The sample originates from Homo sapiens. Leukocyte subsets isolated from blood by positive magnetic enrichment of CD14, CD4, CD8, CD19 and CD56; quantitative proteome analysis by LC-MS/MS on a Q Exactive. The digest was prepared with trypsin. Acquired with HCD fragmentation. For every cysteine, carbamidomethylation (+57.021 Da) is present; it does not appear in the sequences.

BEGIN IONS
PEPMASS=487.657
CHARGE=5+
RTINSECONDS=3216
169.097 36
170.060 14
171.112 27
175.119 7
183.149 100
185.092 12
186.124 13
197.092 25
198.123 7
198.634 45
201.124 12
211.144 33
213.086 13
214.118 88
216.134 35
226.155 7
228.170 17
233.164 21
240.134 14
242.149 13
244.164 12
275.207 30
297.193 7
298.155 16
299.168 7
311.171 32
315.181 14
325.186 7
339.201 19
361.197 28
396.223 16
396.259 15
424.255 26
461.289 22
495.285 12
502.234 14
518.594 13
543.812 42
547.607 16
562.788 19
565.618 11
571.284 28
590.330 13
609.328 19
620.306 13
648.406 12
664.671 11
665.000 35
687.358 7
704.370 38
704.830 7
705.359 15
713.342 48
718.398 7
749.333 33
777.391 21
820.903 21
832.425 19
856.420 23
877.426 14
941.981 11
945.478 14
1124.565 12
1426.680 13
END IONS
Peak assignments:
y2 +KK	275.207
y3 +W	461.289
y4 +E	590.330
y5 +N	704.370
y8 +YEK	1124.565
y8++	562.788
y9++ +D	620.306
y10++ +W	713.342
y11++ +K	777.391
y11+++	518.594
y12++ +S	820.903
y12+++	547.607
y13++ +A	856.420
y13+++	571.284
b2 +VN	214.118
b3 +P	311.171
b4 +I	424.255
b6 +QG	609.328
y10-NH3++	704.830
b2-NH3	197.092
a2	186.124
a4	396.259
internal-GLA	242.149
internal-IQG	299.168
internal-NPI	325.186
internal-PIQ	339.201
internal-PIQG	396.223
First choice: VNPIQGLASKWDYEKNEWKK with an M+1 precursor (confidence 0.90)
Chemical formula: C112H169N29O32
Calculated monoisotopic mass: 2432.2488 Da
Backbone bonds with an ion: 14 of 19
Protein: Cytochrome c oxidase subunit 4 isoform 1, mitochondrial (COX4I1, P13073)
Precursor neutral mass: 2433.249 Da (M+1 peak)
Residues the ladder does not order: V1-N2, Q5-G6, Y13-K15